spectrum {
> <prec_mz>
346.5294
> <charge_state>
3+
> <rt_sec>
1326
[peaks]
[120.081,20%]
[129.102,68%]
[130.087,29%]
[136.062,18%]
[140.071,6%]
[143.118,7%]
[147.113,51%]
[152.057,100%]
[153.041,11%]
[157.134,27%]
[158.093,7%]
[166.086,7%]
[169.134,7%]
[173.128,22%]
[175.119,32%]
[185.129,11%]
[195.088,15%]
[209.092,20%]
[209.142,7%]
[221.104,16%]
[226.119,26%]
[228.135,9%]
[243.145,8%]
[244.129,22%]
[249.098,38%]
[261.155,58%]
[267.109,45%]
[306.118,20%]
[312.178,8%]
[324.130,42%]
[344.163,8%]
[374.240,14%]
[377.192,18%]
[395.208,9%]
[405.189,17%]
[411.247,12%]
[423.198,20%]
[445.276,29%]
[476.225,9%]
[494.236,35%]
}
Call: EHGVAVAINK, high
Modified residues: none
Formula: C45H76N14O14
Monoisotopic mass: 1036.5665 Da
Matched intensity: 61%
Interpreted peaks: 129.10 (y1-H2O) | 130.09 (y1-NH3) | 147.11 (y1) | 157.13 (int. AI-CO) | 185.13 (int. AI) | 195.09 (int. HG) | 228.14 (int. IN) | 243.15 (y2-H2O) | 244.13 (y2-NH3) | 249.10 (b2-H2O) | 261.16 (y2) | 267.11 (b2) | 306.12 (b3-H2O) | 324.13 (b3) | 374.24 (y3) | 405.19 (b4-H2O) | 423.20 (b4) | 445.28 (y4) | 476.23 (b5-H2O) | 494.24 (b5)

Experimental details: The study covers Candida albicans and Proteus mirabilis HI4320. Experimental condition: strain: HI4320; medium: KBM cell culture medium; treatment: none (unconditioned medium); time: 5 h. Cleavage enzyme: trypsin. Analysis was carried out on Q Exactive HF.